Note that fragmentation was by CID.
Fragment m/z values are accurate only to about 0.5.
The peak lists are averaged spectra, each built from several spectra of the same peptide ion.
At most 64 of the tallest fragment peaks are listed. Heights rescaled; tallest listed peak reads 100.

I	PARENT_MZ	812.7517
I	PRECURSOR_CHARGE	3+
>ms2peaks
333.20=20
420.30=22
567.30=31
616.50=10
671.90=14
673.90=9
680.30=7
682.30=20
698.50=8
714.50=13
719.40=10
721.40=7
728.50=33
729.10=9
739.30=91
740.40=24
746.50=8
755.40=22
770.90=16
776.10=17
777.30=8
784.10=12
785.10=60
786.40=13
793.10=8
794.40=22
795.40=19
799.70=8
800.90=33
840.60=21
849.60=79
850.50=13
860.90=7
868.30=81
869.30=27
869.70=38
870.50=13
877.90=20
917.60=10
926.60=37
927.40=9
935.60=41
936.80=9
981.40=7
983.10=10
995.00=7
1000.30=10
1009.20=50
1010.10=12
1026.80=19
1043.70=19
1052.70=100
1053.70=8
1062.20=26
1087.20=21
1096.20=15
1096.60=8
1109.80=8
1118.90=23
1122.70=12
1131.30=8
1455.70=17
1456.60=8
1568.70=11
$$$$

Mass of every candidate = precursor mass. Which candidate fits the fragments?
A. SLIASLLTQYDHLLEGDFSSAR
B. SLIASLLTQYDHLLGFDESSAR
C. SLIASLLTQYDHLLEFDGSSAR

SLIASLLTQYDHLLEGDFSSAR, option A. b and y ion matches: 31 for A, 25 for B and 27 for C.

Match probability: 99%
Peak assignments: y(3) = 333.20, y(4) = 420.30, y(5) = 567.30, y(6) = 682.30, y(7) = 739.30, y(8) = 868.30, y(9) = 981.40, y(11)²⁺ = 616.50, y(12)²⁺ = 673.90, y(13)²⁺ = 755.40, y(16)²⁺ = 926.60, y(17)²⁺ = 983.10, y(18)²⁺ = 1026.80, y(19)²⁺ = 1062.20, y(20)²⁺ = 1118.90, y(21)³⁺ = 784.10, b(7) = 698.50, b(12)²⁺ = 671.90, b(13) = 1455.70, b(13)²⁺ = 728.50, b(14)²⁺ = 785.10, b(15)²⁺ = 849.60, b(16)²⁺ = 877.90, b(17)²⁺ = 935.60, b(18)²⁺ = 1009.20, b(19)²⁺ = 1052.70, b(20)²⁺ = 1096.20, y(7)-H2O = 721.40, y(15)-H2O²⁺ = 860.90, y(16)-H2O²⁺ = 917.60, y(20)-H2O²⁺ = 1109.80, b(7)-H2O = 680.30, b(13)-H2O²⁺ = 719.40, b(14)-H2O²⁺ = 776.10, b(15)-H2O²⁺ = 840.60, b(19)-H2O²⁺ = 1043.70, b(20)-H2O²⁺ = 1087.20, b(21)-H2O²⁺ = 1122.70, y(15)²⁺ or b(16)-NH3²⁺ = 869.70, y(7)+i = 740.40, y(8)+i = 869.30, b(13)+i = 1456.60